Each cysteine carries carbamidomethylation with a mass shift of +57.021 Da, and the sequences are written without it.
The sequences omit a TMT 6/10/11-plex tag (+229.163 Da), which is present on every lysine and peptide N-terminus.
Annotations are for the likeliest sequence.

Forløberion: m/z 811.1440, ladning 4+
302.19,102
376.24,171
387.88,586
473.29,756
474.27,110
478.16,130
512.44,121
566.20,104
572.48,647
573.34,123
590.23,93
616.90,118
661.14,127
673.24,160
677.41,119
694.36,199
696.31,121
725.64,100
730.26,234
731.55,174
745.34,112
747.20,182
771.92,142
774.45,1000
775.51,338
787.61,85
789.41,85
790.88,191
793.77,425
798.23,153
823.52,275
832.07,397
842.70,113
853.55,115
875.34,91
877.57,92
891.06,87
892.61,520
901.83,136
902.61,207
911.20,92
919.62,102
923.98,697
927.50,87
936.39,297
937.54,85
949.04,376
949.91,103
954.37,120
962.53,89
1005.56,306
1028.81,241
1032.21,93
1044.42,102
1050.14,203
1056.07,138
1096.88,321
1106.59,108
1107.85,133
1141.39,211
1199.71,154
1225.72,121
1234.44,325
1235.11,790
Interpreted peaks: 376.24: y1, 473.29: y2, 677.41: y4, 774.45: y5, 387.88: y5^2, 902.61: y7, 572.48: y9^2, 790.88: y13^2, 954.37: b7, 832.07: b13^2, 875.34: b14^2, 911.20: b15^2, 1050.14: b17^2, 1106.59: b18^2, 1234.44: b21^2, 936.39: b7-H2O, 1225.72: b21-H2O^2, 474.27: y2 M+1, 775.51: y5 M+1, 937.54: b7-H2O M+1
Ranked matches:
1) ACDGGYTSSCFNLSAMFLQGAPGFPK	high, 90%
Mods: only the fixed ones
Monoisotopic mass: 3240.5448 Da
Error: +0.6 ppm
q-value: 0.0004
Source protein: Cytochrome c oxidase assembly factor 7 (COA7, Q96BR5)
Measured neutral mass: 3240.547 Da
Order not fixed by the main ion series: A1-T7, S8-L13, M16-F17, G20-A21, G23-F24

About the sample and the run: Origin (species): Homo sapiens. Sample details: fraction: 5. Digestion: trypsin. Mass spectrometer Orbitrap Fusion Lumos, fragmentation CID. MS2 resolution: low (0.5 m/z tolerance).